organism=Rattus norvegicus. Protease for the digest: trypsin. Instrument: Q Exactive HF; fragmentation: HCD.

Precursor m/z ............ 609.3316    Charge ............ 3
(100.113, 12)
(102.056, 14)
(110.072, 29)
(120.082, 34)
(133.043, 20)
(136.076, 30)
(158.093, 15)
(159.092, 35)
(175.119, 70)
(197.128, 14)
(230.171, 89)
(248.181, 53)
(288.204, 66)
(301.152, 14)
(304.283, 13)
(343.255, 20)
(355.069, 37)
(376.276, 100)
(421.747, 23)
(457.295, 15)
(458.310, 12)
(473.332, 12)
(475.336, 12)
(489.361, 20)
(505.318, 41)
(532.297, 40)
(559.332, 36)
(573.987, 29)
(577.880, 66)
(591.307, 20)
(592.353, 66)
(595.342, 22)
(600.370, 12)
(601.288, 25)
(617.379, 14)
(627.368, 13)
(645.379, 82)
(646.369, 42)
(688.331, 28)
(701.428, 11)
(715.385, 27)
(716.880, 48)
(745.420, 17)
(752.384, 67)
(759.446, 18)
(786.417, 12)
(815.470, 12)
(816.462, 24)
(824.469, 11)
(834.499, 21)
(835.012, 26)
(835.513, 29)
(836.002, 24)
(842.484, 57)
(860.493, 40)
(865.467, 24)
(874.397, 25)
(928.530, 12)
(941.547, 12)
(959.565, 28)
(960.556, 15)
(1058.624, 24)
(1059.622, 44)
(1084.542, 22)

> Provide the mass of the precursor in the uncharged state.
By the relation M = (m/z − 1.00728) × 3, M is 1824.973 Da.

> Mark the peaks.
mz,ion
175.119,y1
601.288,y5
301.152,y5^2+
688.331,y6
874.397,y7
1084.542,y9
591.307,y10^2+
532.297,b3
645.379,b4
158.093,y1-NH3
627.368,b4-H2O
617.379,a4
102.056,E immonium
159.092,W immonium
230.171,cleaved tag

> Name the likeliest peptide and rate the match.
1) [TMT6plex]-NTSLPPLWSPEAER - 90%

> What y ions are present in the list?
y1, y5, y6, y7, y9 and y10.

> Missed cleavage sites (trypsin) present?
The peptide contains none.